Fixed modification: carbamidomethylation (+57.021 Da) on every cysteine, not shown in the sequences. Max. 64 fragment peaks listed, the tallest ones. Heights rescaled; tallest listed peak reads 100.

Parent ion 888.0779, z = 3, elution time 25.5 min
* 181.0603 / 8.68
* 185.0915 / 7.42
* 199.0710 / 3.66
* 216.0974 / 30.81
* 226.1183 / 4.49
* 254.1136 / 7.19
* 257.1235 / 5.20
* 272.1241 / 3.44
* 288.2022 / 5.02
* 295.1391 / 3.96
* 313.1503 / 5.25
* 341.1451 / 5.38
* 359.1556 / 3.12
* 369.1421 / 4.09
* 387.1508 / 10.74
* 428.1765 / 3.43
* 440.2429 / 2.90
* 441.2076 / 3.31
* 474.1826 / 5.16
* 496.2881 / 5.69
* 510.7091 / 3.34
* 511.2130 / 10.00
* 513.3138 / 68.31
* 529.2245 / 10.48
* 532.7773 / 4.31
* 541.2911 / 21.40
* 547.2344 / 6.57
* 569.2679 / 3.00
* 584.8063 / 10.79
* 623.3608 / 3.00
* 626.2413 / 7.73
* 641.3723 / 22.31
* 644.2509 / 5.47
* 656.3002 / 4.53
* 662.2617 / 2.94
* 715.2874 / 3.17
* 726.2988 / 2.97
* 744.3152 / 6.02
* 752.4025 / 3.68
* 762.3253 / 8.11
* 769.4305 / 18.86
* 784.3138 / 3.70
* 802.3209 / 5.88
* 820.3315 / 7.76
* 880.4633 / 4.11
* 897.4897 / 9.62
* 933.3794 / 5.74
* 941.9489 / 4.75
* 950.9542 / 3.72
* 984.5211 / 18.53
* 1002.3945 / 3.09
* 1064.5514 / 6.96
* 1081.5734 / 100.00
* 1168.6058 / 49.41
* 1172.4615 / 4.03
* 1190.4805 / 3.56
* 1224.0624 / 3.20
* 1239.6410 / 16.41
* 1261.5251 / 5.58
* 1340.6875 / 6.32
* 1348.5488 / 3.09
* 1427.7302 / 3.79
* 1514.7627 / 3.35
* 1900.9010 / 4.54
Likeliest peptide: SQPSSSSTPSSDSSTASPSQQQPQIR
ID confidence: secure, 99%
Modified residues: none | Calculated monoisotopic mass: 2661.2114 Da | Mass error: +0.2 ppm | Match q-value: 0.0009 | Precursor neutral mass: 2661.212 Da | Specificity: one end was not made by the enzyme | Order not shown by the fragments: S1-Q2, S4-T8, P9-D12, P23-Q24, I25-R26
Ions assigned: {"185.0915": "PS internal", "199.0710": "b2-NH3+", "216.0974": "b2+", "226.1183": "QP internal", "254.1136": "PSS-H2O internal", "257.1235": "QQ internal", "272.1241": "PSS internal", "288.2022": "y2+", "295.1391": "b3-H2O+", "313.1503": "b3+", "359.1556": "PSSS internal", "387.1508": "PSSD internal", "441.2076": "PSQQ internal", "474.1826": "PSSDS internal", "496.2881": "y4-NH3+", "513.3138": "y4+", "532.7773": "y9-NH3++", "541.2911": "y9++", "547.2344": "PSSSST internal", "569.2679": "PSQQQ internal", "584.8063": "y10++", "641.3723": "y5+", "644.2509": "b7-NH3+", "744.3152": "b8-H2O+", "752.4025": "y6-NH3+", "762.3253": "b8+", "769.4305": "y6+", "880.4633": "y7-NH3+", "897.4897": "y7+", "941.9489": "y18-H2O++", "950.9542": "y18++", "984.5211": "y8+", "1064.5514": "y9-NH3+", "1081.5734": "y9+", "1168.6058": "y10+", "1224.0624": "y24++", "1239.6410": "y11+", "1340.6875": "y12+", "1427.7302": "y13+", "1514.7627": "y14+", "1900.9010": "y18+"}

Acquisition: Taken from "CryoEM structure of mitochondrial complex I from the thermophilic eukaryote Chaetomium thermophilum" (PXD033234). The sample was prepared from Thermochaetoides thermophila. Digestion protease: trypsin. Fragment spectra were generated by HCD and measured on Orbitrap Fusion Lumos.